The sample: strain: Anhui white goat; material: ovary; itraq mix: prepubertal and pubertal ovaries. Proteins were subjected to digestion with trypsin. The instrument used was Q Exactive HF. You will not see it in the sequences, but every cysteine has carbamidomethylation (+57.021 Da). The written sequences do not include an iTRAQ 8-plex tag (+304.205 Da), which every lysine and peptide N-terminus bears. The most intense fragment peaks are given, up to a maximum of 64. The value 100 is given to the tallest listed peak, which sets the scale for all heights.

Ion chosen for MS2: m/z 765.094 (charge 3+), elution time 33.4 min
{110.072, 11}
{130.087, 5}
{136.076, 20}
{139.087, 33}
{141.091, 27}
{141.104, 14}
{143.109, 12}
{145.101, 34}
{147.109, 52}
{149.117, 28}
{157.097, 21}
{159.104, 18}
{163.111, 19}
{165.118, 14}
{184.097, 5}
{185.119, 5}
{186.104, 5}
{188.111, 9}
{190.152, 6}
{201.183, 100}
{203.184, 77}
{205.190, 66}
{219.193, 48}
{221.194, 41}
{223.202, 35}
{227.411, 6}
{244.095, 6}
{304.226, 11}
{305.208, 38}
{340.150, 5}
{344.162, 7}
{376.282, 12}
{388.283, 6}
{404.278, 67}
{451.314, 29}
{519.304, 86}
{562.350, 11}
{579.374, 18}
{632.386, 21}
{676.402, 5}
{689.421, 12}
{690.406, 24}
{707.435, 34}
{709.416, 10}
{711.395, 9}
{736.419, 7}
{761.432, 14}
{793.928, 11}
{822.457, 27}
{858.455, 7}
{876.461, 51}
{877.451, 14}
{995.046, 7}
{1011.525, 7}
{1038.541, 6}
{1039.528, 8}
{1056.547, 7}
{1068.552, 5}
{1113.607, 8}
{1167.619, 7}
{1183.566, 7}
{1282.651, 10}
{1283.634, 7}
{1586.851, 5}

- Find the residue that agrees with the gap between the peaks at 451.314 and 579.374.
  The observed gap, 128.060, agrees with the residue mass of glutamine (Q), 128.059.

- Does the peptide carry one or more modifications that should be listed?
  Yes, report deamidation on N8.

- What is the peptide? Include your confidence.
  VDLEDYKN(deam)QQK
Probability correct: 99%

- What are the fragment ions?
  451.314 -> y1; 579.374 -> y2; 707.435 -> y3; 822.457 -> y4; 709.416 -> y6 2+; 404.278 -> b1; 519.304 -> b2; 632.386 -> b3; 761.432 -> b4; 876.461 -> b5; 1039.528 -> b6; 736.419 -> b7 2+; 1586.851 -> b8; 793.928 -> b8 2+; 562.350 -> y2-NH3; 689.421 -> y3-H2O; 690.406 -> y3-NH3; 858.455 -> b5-H2O; 376.282 -> a1; 1011.525 -> a6; 711.395 -> DYK internal; 136.076 -> imm. Y

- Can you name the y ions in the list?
  y1, y2, y3, y4 and y6.

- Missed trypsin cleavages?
  It contains 1, located after K7.

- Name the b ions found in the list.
  b1, b2, b3, b4, b5, b6, b7 and b8.

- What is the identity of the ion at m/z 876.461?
  m/z 876.461 is due to b5, that is, the first 5 residues (VDLED), charge 1+.